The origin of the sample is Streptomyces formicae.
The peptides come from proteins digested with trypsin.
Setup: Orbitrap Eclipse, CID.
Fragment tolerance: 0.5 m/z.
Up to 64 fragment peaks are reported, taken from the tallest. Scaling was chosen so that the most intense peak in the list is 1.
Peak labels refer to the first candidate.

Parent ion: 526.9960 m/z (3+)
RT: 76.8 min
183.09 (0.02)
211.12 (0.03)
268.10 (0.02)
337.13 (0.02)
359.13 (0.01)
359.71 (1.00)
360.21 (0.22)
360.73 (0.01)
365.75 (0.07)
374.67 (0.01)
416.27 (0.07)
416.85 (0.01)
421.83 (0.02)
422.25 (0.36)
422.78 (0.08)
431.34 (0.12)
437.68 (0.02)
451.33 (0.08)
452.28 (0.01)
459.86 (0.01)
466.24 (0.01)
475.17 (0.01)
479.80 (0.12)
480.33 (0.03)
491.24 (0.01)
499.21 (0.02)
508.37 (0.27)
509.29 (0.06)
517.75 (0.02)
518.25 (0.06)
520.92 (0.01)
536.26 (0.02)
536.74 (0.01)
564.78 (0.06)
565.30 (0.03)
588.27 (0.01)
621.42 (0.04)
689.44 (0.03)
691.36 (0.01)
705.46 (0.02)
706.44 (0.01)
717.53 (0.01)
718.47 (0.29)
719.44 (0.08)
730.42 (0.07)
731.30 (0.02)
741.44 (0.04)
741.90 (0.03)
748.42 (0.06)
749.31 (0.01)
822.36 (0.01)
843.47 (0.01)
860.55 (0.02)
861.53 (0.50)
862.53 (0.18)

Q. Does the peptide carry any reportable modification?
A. Yes, record a TMTpro tag on the N-terminus and a TMTpro tag on K9.

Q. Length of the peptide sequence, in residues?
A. 9 residues in total.

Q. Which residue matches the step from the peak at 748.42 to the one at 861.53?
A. The residue matching the gap of 113.11 is leucine or isoleucine (L/I), residue mass 113.08.

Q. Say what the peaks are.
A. 359.71 -> y4++; 365.75 -> b4-H2O++; 416.27 -> y5++; 422.25 -> b5-H2O++; 431.34 -> b5++; 451.33 -> y1; 452.28 -> y1 13C; 479.80 -> b6++; 508.37 -> y2; 509.29 -> y2 13C; 564.78 -> b8++; 621.42 -> y3; 718.47 -> y4; 719.44 -> y4 13C; 730.42 -> b4-H2O; 731.30 -> b4-H2O 13C; 748.42 -> b4; 749.31 -> b4 13C; 861.53 -> b5; 862.53 -> b5 13C

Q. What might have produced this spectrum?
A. [TMTpro]-DQLSLPLGK[TMTpro], confident

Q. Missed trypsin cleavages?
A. It has none.